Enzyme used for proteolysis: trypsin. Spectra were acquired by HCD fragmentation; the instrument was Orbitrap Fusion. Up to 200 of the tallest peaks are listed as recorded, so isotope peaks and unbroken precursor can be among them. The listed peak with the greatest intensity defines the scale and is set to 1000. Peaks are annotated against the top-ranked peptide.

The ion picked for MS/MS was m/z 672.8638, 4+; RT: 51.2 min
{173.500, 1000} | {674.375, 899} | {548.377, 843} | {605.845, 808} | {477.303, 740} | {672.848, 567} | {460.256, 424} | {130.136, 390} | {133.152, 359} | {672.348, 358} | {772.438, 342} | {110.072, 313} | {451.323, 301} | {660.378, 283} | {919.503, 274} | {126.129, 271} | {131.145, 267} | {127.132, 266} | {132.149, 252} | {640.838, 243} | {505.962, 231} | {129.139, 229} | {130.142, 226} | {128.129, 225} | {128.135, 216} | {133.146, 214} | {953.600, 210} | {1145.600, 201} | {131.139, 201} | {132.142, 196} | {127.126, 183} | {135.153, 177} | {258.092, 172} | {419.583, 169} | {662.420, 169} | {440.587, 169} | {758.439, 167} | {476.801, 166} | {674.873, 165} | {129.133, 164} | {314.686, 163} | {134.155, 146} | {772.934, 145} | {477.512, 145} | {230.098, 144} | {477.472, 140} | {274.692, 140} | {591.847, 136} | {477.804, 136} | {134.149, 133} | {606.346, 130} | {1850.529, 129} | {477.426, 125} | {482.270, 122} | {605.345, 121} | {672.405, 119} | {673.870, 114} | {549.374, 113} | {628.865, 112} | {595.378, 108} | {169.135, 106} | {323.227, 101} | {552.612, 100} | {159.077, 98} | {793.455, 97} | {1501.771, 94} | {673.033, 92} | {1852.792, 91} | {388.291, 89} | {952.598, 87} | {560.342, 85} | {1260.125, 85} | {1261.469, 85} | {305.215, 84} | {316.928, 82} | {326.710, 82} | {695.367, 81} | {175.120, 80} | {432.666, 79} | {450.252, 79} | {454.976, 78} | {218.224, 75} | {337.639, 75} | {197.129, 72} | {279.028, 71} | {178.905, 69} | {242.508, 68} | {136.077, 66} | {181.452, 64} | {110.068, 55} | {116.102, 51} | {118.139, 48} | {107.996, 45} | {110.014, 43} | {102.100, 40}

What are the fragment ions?
451.323 y1 +K(tmtpro); 548.377 y2 +P; 274.692 y2++; 662.420 y3 +N; 919.503 y5 +PC(cam); 460.256 y5++; 1145.600 y7 +PE; 953.600 b3 +(tmtpro)-TK(tmtpro)D; 477.303 b3++; 605.845 b5++ +PC(cam); 482.270 b7+++ +HP; 772.438 b8++ +V; 169.135 internal PV-CO; 197.129 internal PV; 230.098 internal PC(cam)-CO; 258.092 internal PC(cam); 110.072 immonium H; 305.215 cleaved tag; 126.129 reporter ion; 127.126 reporter ion; 127.132 reporter ion; 128.129 reporter ion; 128.135 reporter ion; 129.133 reporter ion; 129.139 reporter ion; 130.136 reporter ion; 130.142 reporter ion; 131.139 reporter ion; 131.145 reporter ion; 132.142 reporter ion; 132.149 reporter ion; 133.146 reporter ion; 133.152 reporter ion; 134.149 reporter ion; 134.155 reporter ion; 135.153 reporter ion; 606.346 b5++ isotope; 772.934 b8++ isotope

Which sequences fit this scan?
(tmtpro)-TK(tmtpro)DPC(cam)HPVPEPC(cam)NPK(tmtpro)
Assignment confidence: 99%